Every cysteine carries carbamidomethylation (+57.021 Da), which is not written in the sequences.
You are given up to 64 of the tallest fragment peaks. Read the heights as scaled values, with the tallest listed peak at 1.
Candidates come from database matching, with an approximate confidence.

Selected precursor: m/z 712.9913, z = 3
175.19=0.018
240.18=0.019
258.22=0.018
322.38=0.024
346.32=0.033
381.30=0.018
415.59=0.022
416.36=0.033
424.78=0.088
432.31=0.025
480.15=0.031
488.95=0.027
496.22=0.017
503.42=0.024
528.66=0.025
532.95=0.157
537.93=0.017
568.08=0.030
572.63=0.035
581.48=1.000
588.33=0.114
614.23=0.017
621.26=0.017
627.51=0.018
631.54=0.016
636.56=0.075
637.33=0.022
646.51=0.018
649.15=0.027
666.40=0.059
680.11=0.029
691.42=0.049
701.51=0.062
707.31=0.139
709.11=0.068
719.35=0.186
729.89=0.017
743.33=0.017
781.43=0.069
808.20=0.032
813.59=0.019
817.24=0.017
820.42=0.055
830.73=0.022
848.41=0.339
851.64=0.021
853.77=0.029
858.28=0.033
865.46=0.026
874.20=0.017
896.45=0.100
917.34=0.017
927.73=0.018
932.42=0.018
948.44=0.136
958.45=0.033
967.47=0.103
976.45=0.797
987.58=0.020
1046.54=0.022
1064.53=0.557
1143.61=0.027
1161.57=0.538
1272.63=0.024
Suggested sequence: SRENTMEQPPADDYAKER (confidence 99%)
Mods: none
Molecular formula: C87H137N27O34S
Precursor error: -1.0 ppm
Intensity explained: 81%
Cleavages seen: 12 of 17
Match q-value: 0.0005
From protein: Aspartate--tRNA ligase, cytoplasmic (DARS1, A0A6J0SJV2)
Residues: 13-30
Organism: Pogona vitticeps
Neutral mass: 2135.952 Da
Residues the ladder does not order: S1-T5, K16-E17
Peaks accounted for: {"175.19": "y1", "424.78": "b7^2+", "432.31": "y3", "488.95": "b8^2+", "503.42": "y4", "532.95": "y9^2+", "581.48": "y10^2+", "588.33": "b5", "666.40": "y5", "707.31": "precursor-18^3+", "719.35": "b6", "781.43": "y6", "820.42": "a7", "848.41": "b7", "896.45": "y7", "948.44": "a8", "958.45": "b8-18", "967.47": "y8", "976.45": "b8", "1046.54": "y9-18", "1064.53": "y9", "1143.61": "y10-18", "1161.57": "y10", "1272.63": "y11-17"}

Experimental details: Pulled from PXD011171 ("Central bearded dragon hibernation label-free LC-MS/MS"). Species sampled: Pogona vitticeps. The study profiles transcriptome and proteome changes across the hibernation season in a reptile, the central bearded dragon. Brain, heart and skeletal muscle were taken from three male animals per time point; proteomics compared late hibernation with 2 months post-arousal using label-free quantification. Proteins were cut into peptides with trypsin. Instrument for these spectra: Orbitrap Fusion Lumos. MS2 resolution: low (0.5 m/z tolerance).